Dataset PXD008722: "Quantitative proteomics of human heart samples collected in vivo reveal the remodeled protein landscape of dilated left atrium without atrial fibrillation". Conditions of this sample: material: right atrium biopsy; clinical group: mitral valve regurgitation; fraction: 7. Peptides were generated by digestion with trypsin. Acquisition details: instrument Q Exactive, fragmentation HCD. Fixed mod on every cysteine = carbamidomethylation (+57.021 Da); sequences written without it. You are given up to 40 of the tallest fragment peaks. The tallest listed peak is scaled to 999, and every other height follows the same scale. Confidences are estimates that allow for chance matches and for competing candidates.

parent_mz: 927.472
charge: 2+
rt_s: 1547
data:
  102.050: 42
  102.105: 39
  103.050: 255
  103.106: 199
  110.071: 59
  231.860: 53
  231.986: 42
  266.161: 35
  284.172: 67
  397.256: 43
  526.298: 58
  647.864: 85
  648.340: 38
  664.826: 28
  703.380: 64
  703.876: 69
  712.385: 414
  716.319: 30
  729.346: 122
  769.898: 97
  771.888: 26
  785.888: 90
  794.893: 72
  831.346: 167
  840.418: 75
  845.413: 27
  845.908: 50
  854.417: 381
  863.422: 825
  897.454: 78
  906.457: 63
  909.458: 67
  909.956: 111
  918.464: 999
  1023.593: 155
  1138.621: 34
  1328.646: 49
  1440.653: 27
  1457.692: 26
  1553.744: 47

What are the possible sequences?
VSEDERDRVLEELHK (very high, 99%)

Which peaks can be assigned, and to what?
110.071 [immonium H]; 266.161 [y_2-H2O]; 284.172 [y_2]; 397.256 [y_3]; 526.298 [y_4]; 647.864 [y_10²⁺]; 664.826 [b_11²⁺]; 703.380 [y_11-H2O²⁺]; 703.876 [y_11-NH3²⁺]; 712.385 [y_11²⁺]; 716.319 [b_6]; 729.346 [b_12²⁺]; 769.898 [y_12²⁺]; 785.888 [b_13²⁺]; 831.346 [b_7]; 845.413 [b_14-H2O²⁺]; 845.908 [b_14-NH3²⁺]; 854.417 [b_14²⁺]; 918.464 [precursor-H2O²⁺]; 1023.593 [y_8]; 1138.621 [y_9]; 1328.646 [b_11]; 1440.653 [b_12-NH3]; 1457.692 [b_12]; 1553.744 [b_13-NH3]

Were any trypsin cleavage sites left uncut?
2 missed, following R6 and R8.

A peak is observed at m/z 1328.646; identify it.
Assignment for m/z 1328.646: b_11, i.e. the first 11 residues (VSEDERDRVLE), charge 1+.

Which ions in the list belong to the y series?
y2, y3, y4, y8, y9, y10, y11 and y12.

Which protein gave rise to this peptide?
Isoform 6 of Tropomyosin alpha-1 chain (TPM1, P09493-6), residues 52 to 66.